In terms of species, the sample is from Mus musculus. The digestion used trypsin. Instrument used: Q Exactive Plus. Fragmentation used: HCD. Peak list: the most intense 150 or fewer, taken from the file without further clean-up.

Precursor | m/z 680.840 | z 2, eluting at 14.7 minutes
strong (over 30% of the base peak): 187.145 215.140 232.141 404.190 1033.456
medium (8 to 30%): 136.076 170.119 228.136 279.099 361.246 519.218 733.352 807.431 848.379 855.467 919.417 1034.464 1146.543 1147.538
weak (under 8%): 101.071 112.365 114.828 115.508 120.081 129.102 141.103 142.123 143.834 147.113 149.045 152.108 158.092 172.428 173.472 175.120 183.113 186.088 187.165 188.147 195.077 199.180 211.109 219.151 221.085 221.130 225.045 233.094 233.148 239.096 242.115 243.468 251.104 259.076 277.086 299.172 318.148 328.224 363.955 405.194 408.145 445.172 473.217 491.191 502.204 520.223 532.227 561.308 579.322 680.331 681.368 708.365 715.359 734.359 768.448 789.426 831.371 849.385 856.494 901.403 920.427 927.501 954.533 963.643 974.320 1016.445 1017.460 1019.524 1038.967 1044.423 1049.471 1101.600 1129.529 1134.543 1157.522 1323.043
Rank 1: TIINADK[+86.0368]DGDGR
Chance of being right: 0.90
Other candidates: none in contention
Mods: hydroxyisobutyrylation on K7
Elemental formula: C55H93N17O23
Matched intensity: 62%
Backbone bonds with an ion: 9 of 11
Organism: Mus musculus
Observed mass: 1359.665 Da
Stretches of unproven order: T1-I2, G9-D10
Fragment assignments: 158.092 -> y1-NH3 | 175.120 -> y1 | 186.088 -> int(NA) | 187.145 -> a2 | 188.147 -> a2+i | 215.140 -> b2 | 228.136 -> int(IN) | 232.141 -> y2 | 299.172 -> int(INA) | 328.224 -> b3 | 404.190 -> y4 | 405.194 -> y4+i | 519.218 -> y5 | 520.223 -> y5+i | 733.352 -> y6 | 734.359 -> y6+i | 848.379 -> y7 | 849.385 -> y7+i | 901.403 -> y8-H2O | 919.417 -> y8 | 920.427 -> y8+i | 1033.456 -> y9 | 1034.464 -> y9+i | 1129.529 -> b10 | 1146.543 -> y10 | 1147.538 -> y10+i